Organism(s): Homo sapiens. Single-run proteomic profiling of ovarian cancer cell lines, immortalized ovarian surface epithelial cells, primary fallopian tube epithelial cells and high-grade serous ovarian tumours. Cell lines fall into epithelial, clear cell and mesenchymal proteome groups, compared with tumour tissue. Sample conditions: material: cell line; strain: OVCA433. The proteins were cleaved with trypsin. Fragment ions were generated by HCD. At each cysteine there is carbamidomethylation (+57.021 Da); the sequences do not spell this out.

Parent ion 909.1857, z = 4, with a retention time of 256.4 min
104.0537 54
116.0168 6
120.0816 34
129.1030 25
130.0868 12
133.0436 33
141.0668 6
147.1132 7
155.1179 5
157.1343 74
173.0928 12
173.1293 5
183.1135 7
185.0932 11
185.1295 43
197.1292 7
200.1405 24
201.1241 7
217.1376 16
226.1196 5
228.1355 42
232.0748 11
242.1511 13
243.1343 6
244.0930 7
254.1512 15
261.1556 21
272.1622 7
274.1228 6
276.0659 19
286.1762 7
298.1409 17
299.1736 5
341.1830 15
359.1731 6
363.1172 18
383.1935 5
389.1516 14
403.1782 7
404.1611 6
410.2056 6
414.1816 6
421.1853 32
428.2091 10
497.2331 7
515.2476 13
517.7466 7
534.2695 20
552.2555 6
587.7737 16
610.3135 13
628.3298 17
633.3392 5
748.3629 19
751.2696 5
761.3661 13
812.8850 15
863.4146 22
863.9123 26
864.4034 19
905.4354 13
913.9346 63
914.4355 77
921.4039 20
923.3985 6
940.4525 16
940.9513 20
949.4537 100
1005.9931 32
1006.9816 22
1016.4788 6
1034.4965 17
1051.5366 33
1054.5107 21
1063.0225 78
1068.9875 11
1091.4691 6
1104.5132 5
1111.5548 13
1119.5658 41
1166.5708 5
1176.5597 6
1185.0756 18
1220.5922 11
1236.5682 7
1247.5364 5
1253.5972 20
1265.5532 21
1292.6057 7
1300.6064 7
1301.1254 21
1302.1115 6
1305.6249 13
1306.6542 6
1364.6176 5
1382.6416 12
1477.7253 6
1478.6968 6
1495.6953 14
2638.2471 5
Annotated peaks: 147.11 (y1 +K); 261.16 (y2 +N); 421.19 (y3 +C); 534.27 (y4 +L); 633.34 (y5 +V); 748.36 (y6 +D); 1051.54 (y8 +FR); 1166.57 (y9 +D); 1253.60 (y10 +S); 1382.64 (y11 +E); 1495.70 (y12 +L); 812.89 (y13^2 +E); 863.41 (y14^2 +T); 913.93 (y15^2 +T); 949.45 (y16^2 +A); 1005.99 (y17^2 +L); 1063.02 (y18^2 +N); 1119.57 (y19^2 +I); 1185.08 (y20^2 +M); 1220.59 (y21^2 +A); 1300.61 (y22^2 +C); 185.13 (b2 +AL); 272.16 (b3 +S); 761.37 (b8); 921.40 (b9 +C); 1034.50 (b10 +L); 1265.55 (b12 +CA); 129.10 (y1-18); 130.09 (y1-17); 403.18 (y3-18); 404.16 (y3-17); 1236.57 (y10-17); 1364.62 (y11-18); 1477.73 (y12-18); 1478.70 (y12-17); 905.44 (y15-17^2); 940.45 (y16-18^2); 940.95 (y16-17^2); 1054.51 (y18-17^2); 1176.56 (y20-17^2); 254.15 (b3-18); 341.18 (b4-18); 428.21 (b5-18); 515.25 (b6-18); 628.33 (b7-18); 1016.48 (b10-18); 1247.54 (b12-18); 157.13 (a2); 173.09 (internal AT); 173.13 (internal LS-28); 183.11 (internal LS-18); 200.14 (internal IN-28); 201.12 (internal LS); 228.14 (internal IN); 232.07 (internal CA); 243.13 (internal EL); 274.12 (internal CL); 276.07 (internal DC); 286.18 (internal LAT); 299.17 (internal NLA); 359.17 (internal MIN); 363.12 (internal CAM); 389.15 (internal IDC); 104.05 (M immonium); 120.08 (F immonium); 133.04 (C(cam) immonium); 863.91 (y14^2+i); 914.44 (y15^2+i)
Proposed peptide: ALSSSSIDCLCAMINLATTELESDFRDVLCNK (prob. 99%)
Modified residues: only the fixed ones
Calculated monoisotopic mass: 3632.6831 Da
Error: +8.4 ppm
Bonds covered: 25 of 31
Protein: Conserved oligomeric Golgi complex subunit 4 (COG4, Q9H9E3)
Location: 465-496
Order not shown by the fragments: A1-L2, S4-D8, F25-R26